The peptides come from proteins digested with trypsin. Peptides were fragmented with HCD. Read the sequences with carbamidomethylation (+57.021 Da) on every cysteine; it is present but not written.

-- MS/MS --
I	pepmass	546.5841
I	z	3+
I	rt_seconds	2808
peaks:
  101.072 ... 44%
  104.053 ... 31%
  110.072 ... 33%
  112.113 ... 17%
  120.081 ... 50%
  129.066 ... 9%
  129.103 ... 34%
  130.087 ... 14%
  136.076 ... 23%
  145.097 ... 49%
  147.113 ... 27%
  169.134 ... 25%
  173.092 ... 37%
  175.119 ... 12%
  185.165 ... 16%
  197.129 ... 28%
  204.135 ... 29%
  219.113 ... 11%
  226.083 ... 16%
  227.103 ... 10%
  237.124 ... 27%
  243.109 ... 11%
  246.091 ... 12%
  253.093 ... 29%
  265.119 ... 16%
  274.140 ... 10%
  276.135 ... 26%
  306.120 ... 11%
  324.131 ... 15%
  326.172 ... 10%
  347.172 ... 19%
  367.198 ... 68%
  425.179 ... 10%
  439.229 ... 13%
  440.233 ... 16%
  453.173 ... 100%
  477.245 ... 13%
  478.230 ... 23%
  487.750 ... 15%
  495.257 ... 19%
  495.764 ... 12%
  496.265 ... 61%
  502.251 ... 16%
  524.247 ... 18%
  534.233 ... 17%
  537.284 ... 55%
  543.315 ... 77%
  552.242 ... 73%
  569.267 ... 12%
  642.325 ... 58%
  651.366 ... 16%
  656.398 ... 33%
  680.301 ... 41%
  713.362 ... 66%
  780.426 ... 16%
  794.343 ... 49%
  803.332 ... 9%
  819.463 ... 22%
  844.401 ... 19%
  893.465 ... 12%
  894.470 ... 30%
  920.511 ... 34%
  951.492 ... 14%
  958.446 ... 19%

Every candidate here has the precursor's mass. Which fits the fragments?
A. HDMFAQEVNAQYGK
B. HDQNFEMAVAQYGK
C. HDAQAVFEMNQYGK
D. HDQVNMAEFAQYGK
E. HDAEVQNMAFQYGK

E. b and y ion matches: 5 for A, 5 for B, 6 for C, 6 for D and 14 for E.

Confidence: confident
Interpreted peaks:
101.072 → Q immonium
104.053 → M immonium
110.072 → H immonium
120.081 → F immonium
129.103 → y(1)-H2O
130.087 → y(1)-NH3
136.076 → Y immonium
147.113 → y(1)
204.135 → y(2)
219.113 → int(AF)
243.109 → int(QN)
246.091 → int(NM)
253.093 → b(2)
276.135 → int(FQ)
306.120 → b(3)-H2O
324.131 → b(3)
347.172 → int(AFQ)
367.198 → y(3)
425.179 → a(4)
453.173 → b(4)
477.245 → y(4)-H2O
478.230 → y(4)-NH3
495.257 → y(4)
524.247 → a(5)
534.233 → b(5)-H2O
552.242 → b(5)
642.325 → y(5)
680.301 → b(6)
713.362 → y(6)
794.343 → b(7)
844.401 → y(7)
958.446 → y(8)